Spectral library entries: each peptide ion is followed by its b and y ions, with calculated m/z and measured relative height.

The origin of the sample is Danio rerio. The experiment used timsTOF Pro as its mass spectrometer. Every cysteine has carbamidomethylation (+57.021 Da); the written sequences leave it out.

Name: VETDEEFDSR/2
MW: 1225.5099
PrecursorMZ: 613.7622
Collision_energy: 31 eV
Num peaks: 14
229.118 85 b_2
262.151 35 y_2
330.166 18 b_3
377.178 49 y_3
445.193 58 b_4
524.246 100 y_4
574.235 18 b_5
653.289 46 y_5
703.278 14 b_6
782.332 13 y_6
897.358 28 y_7
965.373 42 b_8
998.406 55 y_8
1127.449 14 y_9

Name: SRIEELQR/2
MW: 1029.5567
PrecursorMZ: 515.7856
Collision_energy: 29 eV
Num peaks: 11
244.140 37 b_2
303.178 29 y_2
357.224 24 b_3
416.262 71 y_3
486.267 69 b_4
545.304 37 y_4
615.310 77 b_5
674.347 94 y_5
728.394 100 b_6
787.431 54 y_6
856.452 48 b_7

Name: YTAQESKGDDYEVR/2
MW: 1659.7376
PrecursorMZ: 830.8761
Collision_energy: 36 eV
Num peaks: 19
265.118 71 b_2
274.187 68 y_2
336.155 34 b_3
403.230 11 y_3
464.214 37 b_4
566.293 48 y_4
593.257 62 b_5
680.289 54 b_6
681.320 30 y_5
796.347 11 y_6
808.384 13 b_7
853.369 100 y_7
865.405 12 b_8
981.464 11 y_8
1068.496 23 y_9
1095.459 26 b_10
1197.538 40 y_10
1258.522 54 b_11
1396.634 57 y_12

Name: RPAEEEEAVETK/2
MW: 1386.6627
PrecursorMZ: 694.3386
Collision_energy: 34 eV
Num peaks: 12
454.241 12 b_4
476.271 68 y_4
547.309 14 y_5
583.283 54 b_5
712.326 12 b_6
805.394 100 y_7
841.369 24 b_7
912.406 39 b_8
1011.474 14 b_9
1134.516 16 y_10
1140.517 12 b_10
1241.564 64 b_11

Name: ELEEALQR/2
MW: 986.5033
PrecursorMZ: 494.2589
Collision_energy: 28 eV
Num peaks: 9
243.134 17 b_2
303.178 6 y_2
372.177 16 b_3
416.262 59 y_3
487.299 100 y_4
501.219 22 b_4
616.341 75 y_5
745.384 67 y_6
858.468 5 y_7